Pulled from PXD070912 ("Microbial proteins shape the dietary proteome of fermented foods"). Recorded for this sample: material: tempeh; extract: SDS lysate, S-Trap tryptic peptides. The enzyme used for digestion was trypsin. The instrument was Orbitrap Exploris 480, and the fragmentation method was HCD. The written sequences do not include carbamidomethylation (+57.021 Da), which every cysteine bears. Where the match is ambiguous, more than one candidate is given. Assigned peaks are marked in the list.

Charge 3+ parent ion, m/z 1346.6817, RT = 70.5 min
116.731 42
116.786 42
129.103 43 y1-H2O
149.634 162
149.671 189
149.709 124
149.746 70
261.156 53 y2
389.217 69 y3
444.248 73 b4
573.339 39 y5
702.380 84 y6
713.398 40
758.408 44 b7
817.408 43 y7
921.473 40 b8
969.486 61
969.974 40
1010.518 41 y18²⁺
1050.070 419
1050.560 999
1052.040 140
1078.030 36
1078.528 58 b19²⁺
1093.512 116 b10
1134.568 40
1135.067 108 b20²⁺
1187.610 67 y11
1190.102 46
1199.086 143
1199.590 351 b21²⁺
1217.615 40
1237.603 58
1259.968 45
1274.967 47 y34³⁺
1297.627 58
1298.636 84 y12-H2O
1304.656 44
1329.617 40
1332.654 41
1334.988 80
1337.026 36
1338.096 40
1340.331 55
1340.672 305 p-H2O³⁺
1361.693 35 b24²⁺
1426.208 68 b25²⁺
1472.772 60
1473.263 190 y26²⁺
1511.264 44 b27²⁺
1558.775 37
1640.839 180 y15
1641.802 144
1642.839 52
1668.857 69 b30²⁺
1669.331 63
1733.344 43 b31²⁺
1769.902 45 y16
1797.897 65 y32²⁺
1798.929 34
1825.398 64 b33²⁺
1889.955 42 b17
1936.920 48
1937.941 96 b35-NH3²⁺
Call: SKLDSQVYGDHTSQ(deam)ITKEHLEPNLEGLTVDEAIQNK (moderate); SKLDSQVYGDHTSQITKEHLEPNLEGLTVDEAIQNK picked at isotope +1 (very weak)
The 1 Da shift has two readings: isotope or deamidation.
Precursor neutral mass: 4037.023 Da